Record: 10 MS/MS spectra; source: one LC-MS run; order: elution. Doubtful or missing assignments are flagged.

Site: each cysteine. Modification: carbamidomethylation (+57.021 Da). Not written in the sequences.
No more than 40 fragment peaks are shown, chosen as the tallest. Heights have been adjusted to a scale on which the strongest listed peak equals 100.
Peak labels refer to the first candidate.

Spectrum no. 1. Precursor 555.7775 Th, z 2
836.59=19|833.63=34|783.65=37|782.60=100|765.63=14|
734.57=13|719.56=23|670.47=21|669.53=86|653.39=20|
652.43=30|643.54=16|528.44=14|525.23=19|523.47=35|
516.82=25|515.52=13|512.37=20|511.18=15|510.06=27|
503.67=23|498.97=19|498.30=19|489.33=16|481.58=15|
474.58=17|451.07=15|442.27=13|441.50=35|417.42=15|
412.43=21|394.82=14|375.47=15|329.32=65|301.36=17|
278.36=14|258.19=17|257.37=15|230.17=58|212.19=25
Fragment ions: {"y6": 782.60, "y5": 669.53, "b3": 329.32, "b2": 230.17, "y6 isotope": 783.65, "y7^2+": 441.50, "y5-NH3": 652.43, "b2-H2O": 212.19, "y3": 412.43, "y5 isotope": 670.47, "b7": 836.59, "a3": 301.36, "y2-H2O": 257.37}
Assignment: DNVLQEHQK (strong)
Organism: Drosophila melanogaster

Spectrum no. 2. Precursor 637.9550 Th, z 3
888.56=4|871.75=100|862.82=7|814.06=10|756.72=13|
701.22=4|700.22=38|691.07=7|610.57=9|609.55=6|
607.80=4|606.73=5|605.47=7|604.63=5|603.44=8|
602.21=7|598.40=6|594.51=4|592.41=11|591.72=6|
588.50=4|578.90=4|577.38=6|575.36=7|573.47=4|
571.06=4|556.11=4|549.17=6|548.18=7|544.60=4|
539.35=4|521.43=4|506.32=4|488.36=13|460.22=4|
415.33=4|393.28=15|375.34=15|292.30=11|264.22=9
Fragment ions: {"y16^2+": 871.75, "y13^2+": 700.22, "y14^2+": 756.72, "y15^2+": 814.06, "y10^2+": 548.18, "y11^2+": 591.72, "y4": 460.22}
Assignment: AVDDLDTSNESAHPSPEK (strong)
Organism: Drosophila melanogaster

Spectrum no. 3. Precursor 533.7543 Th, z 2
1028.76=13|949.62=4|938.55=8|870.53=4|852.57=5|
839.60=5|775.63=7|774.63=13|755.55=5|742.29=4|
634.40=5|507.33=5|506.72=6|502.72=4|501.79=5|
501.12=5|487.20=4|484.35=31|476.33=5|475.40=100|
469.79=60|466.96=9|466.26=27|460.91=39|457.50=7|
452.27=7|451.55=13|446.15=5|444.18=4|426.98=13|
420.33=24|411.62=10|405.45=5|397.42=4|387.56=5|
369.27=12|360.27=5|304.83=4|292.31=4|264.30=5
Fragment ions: none
Assignment: no peptide assigned

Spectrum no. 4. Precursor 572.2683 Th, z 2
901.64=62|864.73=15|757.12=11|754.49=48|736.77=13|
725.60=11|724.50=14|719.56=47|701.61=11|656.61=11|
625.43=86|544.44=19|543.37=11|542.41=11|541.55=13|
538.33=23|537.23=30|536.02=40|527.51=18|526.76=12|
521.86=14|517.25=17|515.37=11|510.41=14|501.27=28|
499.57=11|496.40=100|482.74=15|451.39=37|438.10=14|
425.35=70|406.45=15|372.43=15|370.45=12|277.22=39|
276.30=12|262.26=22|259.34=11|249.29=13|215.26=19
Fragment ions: {"y4": 496.40, "y5": 625.43, "y3": 425.35, "y7": 901.64, "y6": 754.49, "b6": 719.56, "y7^2+": 451.39, "b4-H2O": 501.27, "y2": 262.26, "a2": 215.26}
Assignment: EIFEEAYSR (very strong)
Organism: Drosophila melanogaster

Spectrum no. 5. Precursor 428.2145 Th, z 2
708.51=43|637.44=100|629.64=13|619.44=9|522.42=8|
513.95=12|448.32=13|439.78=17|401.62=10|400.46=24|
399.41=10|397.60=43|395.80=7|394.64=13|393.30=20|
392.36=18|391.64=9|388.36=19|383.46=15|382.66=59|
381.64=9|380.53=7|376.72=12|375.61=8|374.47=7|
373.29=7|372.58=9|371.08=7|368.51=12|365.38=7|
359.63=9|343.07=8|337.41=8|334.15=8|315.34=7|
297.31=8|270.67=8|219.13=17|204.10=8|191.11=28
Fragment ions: none
Assignment: no reliable match

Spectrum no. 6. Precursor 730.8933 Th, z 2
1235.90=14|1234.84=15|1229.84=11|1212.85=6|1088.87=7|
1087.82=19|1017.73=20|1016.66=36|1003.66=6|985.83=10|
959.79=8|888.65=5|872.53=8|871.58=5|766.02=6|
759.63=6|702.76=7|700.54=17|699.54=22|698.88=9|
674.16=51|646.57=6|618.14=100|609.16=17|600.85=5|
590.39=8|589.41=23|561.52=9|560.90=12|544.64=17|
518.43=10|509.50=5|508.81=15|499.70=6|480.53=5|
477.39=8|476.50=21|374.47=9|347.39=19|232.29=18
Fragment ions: none
Assignment: unassigned

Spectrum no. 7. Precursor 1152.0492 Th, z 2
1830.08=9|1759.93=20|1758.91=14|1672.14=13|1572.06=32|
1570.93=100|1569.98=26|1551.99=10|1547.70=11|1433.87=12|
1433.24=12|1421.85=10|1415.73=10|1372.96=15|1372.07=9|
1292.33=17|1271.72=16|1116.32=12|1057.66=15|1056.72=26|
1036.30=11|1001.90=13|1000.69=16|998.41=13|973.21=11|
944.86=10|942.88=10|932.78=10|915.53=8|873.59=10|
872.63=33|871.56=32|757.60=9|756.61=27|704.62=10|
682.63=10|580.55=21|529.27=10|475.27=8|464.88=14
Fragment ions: none
Assignment: no peptide assigned

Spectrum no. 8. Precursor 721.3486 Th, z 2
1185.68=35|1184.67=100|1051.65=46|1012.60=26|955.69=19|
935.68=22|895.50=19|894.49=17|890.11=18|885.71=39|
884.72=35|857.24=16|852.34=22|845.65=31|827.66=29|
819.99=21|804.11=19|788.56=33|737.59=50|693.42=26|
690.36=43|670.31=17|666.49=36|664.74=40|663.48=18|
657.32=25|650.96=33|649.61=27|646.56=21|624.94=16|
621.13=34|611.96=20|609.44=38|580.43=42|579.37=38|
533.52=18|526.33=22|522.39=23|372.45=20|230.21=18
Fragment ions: none
Assignment: unknown

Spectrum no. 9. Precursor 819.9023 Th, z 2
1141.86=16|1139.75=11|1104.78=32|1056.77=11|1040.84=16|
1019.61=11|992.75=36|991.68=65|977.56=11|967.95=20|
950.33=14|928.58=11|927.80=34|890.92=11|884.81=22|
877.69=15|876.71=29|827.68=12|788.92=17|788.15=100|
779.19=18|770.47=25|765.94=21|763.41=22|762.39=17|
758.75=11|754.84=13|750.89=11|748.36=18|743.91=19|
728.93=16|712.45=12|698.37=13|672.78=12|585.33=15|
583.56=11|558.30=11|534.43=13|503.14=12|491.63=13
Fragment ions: none
Assignment: not identified

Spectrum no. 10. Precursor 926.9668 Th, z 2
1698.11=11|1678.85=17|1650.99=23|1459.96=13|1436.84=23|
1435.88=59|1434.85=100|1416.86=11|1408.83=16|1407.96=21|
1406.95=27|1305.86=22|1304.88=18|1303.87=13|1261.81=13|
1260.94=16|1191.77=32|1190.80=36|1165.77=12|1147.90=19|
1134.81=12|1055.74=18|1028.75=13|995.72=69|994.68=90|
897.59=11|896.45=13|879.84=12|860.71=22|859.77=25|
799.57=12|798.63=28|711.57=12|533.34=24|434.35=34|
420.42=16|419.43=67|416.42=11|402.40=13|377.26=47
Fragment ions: {"b13": 1434.85, "y3": 419.43, "b13 isotope": 1435.88, "y12": 1406.95, "y4": 533.34, "a15": 1650.99, "y12 isotope": 1407.96, "b15": 1678.85, "y3 isotope": 420.42, "b12-NH3": 1303.87, "y3-NH3": 402.40, "y7": 879.84, "y10": 1165.77, "b13-H2O": 1416.86}
Assignment: IFADQLNATFQANPFR (weak)

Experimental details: The sample was sourced from Drosophila melanogaster. Conditions of this sample: strain: S2; material: cells, immunoprecipitated gel band. Digestion of the proteins employed trypsin. Fragmentation: CID; instrument: LTQ Orbitrap Elite. Fragment tolerance: 0.5 m/z.